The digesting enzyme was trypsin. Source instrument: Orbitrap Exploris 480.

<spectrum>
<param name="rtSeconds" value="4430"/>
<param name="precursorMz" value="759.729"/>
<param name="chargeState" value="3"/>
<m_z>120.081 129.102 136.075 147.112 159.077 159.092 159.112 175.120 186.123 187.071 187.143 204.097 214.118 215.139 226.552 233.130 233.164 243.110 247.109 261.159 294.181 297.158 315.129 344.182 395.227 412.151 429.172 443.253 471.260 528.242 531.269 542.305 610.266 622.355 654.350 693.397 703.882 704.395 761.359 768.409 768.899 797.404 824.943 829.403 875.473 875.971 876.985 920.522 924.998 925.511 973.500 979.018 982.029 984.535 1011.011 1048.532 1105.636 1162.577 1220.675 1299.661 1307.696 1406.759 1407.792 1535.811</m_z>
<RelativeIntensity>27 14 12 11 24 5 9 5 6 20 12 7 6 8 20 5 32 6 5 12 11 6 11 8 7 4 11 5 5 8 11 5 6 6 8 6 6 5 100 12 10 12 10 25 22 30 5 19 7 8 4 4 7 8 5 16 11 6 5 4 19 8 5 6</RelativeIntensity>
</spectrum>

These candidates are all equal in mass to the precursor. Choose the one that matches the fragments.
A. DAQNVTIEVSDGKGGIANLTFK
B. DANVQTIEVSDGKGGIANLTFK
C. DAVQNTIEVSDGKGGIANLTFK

Answer: A (DAQNVTIEVSDGKGGIANLTFK).

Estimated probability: 99%
What each peak is: 147.112 [y1]; 294.181 [y2]; 395.227 [y3]; 622.355 [y5]; 693.397 [y6]; 920.522 [y9]; 1105.636 [y11]; 1220.675 [y12]; 1307.696 [y13]; 654.350 [y13^2+]; 1406.759 [y14]; 703.882 [y14^2+]; 1535.811 [y15]; 768.409 [y15^2+]; 824.943 [y16^2+]; 875.473 [y17^2+]; 924.998 [y18^2+]; 982.029 [y19^2+]; 187.071 [b2]; 315.129 [b3]; 429.172 [b4]; 528.242 [b5]; 129.102 [y1-H2O]; 973.500 [y19-NH3^2+]; 412.151 [b4-NH3]; 159.077 [a2]; 344.182 [TIE internal]; 443.253 [VTIE internal]; 120.081 [F immonium]; 875.971 [y17^2+ M+1]